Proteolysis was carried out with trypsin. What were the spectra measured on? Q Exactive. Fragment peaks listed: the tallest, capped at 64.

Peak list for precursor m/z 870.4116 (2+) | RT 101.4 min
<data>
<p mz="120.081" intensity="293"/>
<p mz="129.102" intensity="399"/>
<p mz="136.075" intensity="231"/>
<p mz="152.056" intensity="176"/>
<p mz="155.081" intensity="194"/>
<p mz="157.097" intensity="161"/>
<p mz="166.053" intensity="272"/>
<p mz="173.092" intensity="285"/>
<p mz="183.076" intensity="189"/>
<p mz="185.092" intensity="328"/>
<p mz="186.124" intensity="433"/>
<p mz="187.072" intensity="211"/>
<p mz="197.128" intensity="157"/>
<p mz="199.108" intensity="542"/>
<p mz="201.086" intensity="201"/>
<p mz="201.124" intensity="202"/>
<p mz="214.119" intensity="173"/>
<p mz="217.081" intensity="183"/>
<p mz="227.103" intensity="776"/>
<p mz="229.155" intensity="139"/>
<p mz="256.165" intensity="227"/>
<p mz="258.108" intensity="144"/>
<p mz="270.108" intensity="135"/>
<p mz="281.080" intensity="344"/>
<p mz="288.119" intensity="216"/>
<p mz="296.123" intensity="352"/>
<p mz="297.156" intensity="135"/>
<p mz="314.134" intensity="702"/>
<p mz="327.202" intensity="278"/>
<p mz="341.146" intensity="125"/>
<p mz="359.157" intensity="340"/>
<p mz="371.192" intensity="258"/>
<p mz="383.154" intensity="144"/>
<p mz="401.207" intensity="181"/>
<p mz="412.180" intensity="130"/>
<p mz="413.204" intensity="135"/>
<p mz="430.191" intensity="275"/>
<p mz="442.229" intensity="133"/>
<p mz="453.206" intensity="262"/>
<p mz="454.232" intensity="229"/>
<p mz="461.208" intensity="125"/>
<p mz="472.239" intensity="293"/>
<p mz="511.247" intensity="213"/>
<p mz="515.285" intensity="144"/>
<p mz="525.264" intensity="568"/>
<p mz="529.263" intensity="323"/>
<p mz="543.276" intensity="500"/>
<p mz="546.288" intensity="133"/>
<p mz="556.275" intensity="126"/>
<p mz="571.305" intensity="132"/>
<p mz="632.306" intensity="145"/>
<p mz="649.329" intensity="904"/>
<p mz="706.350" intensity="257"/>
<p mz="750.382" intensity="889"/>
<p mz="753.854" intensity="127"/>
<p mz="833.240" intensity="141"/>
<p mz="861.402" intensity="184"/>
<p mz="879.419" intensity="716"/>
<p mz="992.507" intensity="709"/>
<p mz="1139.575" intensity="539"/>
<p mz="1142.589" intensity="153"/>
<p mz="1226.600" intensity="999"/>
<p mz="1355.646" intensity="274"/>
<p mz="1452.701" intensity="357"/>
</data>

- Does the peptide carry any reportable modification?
  Negative.

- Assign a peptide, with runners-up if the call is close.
  EASPESFLETPVYRD 0.99

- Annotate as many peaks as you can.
  m/z 120.081: imm(F)
m/z 136.075: imm(Y)
m/z 173.092: a2
m/z 183.076: b2-H2O
m/z 201.086: b2
m/z 270.108: b3-H2O
m/z 288.119: b3
m/z 296.123: int. SPE-H2O
m/z 314.134: int. SPE
m/z 453.206: y3
m/z 632.306: y5-NH3
m/z 649.329: y5
m/z 750.382: y6
m/z 861.402: b8
m/z 879.419: y7
m/z 992.507: y8
m/z 1139.575: y9
m/z 1226.600: y10
m/z 1355.646: y11
m/z 1452.701: y12

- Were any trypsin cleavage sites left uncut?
  The chain stayed uncut after R14, which makes 1.

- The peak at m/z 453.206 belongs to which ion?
  The m/z 453.206 peak is y3, meaning the last 3 residues (YRD), charge 1+.

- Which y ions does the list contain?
  y3, y5, y6, y7, y8, y9, y10, y11 and y12.

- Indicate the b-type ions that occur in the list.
  b2, b3 and b8.